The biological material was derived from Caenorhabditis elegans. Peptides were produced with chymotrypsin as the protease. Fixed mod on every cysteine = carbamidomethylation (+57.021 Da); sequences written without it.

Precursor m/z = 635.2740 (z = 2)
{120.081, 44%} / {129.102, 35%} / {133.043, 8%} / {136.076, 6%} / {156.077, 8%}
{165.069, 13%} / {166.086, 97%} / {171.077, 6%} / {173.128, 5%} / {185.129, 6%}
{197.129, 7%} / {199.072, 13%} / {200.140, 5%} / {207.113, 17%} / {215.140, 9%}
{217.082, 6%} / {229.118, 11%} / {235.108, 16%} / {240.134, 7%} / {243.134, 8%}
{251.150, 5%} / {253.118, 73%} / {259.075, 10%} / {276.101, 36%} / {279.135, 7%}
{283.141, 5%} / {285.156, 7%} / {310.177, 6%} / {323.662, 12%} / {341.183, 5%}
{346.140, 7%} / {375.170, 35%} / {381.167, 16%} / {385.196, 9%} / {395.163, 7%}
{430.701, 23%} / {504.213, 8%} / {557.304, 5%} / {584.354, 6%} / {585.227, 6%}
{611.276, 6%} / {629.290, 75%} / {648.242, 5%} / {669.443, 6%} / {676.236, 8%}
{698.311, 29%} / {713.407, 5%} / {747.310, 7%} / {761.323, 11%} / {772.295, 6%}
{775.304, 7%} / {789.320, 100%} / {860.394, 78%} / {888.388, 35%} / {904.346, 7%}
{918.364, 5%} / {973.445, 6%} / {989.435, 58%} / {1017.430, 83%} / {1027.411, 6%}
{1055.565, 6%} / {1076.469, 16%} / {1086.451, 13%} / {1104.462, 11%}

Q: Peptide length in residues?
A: Peptide length = 10 residues.

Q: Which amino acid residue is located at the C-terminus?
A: F (phenylalanine).

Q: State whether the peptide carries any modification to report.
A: Modifications to report: none.

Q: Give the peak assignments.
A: {"166.09": "y1 +F", "253.12": "y2 +S", "1027.41": "y8", "243.13": "b2 +IE", "629.29": "b5 +RDD", "789.32": "b6 +C", "395.16": "b6²⁺", "888.39": "b7 +V", "1017.43": "b8 +E", "1104.46": "b9 +S", "235.11": "y2-H2O", "611.28": "b5-H2O", "772.30": "b6-NH3", "1086.45": "b9-H2O", "215.14": "a2", "761.32": "a6", "860.39": "a7", "989.44": "a8", "1076.47": "a9", "199.07": "internal-ES-H2O", "217.08": "internal-ES", "229.12": "internal-VE", "120.08": "immonium F", "133.04": "immonium C(cam)"}

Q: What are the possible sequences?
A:
- IERDDCVESF, firm

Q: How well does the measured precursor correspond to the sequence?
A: Against the calculated m/z of 635.2744, the error is -0.7 ppm.